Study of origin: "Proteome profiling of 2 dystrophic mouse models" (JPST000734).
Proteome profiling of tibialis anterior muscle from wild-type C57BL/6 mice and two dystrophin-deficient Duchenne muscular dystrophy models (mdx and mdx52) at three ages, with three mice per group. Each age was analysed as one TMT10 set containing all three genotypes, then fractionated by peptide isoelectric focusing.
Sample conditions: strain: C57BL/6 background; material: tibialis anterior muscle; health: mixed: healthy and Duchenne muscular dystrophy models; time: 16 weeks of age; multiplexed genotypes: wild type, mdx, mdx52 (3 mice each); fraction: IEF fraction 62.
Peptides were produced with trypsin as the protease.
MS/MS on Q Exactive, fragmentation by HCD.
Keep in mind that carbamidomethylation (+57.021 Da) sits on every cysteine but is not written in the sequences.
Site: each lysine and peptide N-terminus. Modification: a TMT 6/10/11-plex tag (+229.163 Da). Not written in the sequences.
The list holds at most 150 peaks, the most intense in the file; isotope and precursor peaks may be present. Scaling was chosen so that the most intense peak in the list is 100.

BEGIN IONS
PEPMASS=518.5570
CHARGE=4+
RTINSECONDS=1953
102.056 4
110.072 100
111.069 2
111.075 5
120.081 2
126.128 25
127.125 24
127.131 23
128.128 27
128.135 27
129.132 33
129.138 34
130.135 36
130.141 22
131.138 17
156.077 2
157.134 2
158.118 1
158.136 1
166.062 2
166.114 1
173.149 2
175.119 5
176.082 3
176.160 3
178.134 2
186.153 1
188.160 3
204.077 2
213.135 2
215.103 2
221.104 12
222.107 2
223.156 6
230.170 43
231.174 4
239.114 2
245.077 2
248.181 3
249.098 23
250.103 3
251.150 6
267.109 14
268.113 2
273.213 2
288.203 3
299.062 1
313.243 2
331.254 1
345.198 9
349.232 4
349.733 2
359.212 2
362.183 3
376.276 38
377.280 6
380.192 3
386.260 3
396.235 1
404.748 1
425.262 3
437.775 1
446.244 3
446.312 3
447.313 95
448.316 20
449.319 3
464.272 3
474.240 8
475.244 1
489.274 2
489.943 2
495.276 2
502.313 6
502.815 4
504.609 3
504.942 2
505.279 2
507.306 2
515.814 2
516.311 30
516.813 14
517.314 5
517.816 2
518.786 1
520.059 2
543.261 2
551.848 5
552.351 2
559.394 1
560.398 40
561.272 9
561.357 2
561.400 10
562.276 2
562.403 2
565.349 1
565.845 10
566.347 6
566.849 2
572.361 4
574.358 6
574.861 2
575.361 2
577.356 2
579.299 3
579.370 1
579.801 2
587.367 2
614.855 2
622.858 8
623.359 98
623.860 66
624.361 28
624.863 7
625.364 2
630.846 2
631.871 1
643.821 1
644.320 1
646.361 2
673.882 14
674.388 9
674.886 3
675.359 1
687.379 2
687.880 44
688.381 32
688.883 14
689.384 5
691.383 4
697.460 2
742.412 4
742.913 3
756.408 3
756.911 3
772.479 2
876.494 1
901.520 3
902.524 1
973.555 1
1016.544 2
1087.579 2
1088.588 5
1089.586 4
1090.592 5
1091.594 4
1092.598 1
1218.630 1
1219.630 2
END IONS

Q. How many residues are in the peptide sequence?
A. Peptide length = 12 residues.

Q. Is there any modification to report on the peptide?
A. No reportable modification.

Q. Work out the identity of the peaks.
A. 376.276: y1; 447.313: y2; 560.398: y3; 697.460: y4; 349.232: y4++; 345.198: b1; 474.240: b2; 561.272: b3; 516.311: b5++; 565.845: b6++; 623.359: b7++; 687.880: b8++; 756.408: b9++; 504.609: b9+++; 404.748: y5-H2O++; 543.261: b3-H2O; 507.306: b5-H2O++; 446.244: a2; 215.103: int(VD); 223.156: int(HL-CO); 239.114: int(EH-CO); 245.077: int(DE); 249.098: int(EH-H2O); 251.150: int(HL); 267.109: int(EH); 362.183: int(EHL-H2O); 380.192: int(EHL); 572.361: int(KVD); 102.056: imm. E; 110.072: imm. H; 230.170: whole tag; 126.128: reporter; 127.125: reporter; 127.131: reporter; 128.128: reporter; 128.135: reporter; 129.132: reporter; 129.138: reporter; 130.135: reporter; 130.141: reporter; 131.138: reporter; 111.075: imm. H isotope; 231.174: whole tag isotope; 250.103: int(EH-H2O) isotope; 268.113: int(EH) isotope; 349.733: y4++ isotope; 377.280: y1 isotope; 448.316: y2 isotope; 449.319: y2 2nd isotope; 475.244: b2 isotope; 504.942: b9+++ isotope; 505.279: b9+++ 2nd isotope; 516.813: b5++ isotope; 517.314: b5++ 2nd isotope; 517.816: b5++ 3rd isotope; 561.400: y3 isotope; 562.276: b3 isotope; 562.403: y3 2nd isotope; 566.347: b6++ isotope; 566.849: b6++ 2nd isotope; 623.860: b7++ isotope; 624.361: b7++ 2nd isotope; 624.863: b7++ 3rd isotope; 688.381: b8++ isotope; 688.883: b8++ 2nd isotope; 689.384: b8++ 3rd isotope; 756.911: b9++ isotope

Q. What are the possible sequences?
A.
1) DESLKVDEHLAK, 99%

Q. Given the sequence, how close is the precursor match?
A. From the calculated m/z, 518.5555, an error of +2.9 ppm follows.

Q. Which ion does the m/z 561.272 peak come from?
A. The peak at m/z 561.272 belongs to b3, i.e. the first 3 residues (DES), charge 1+.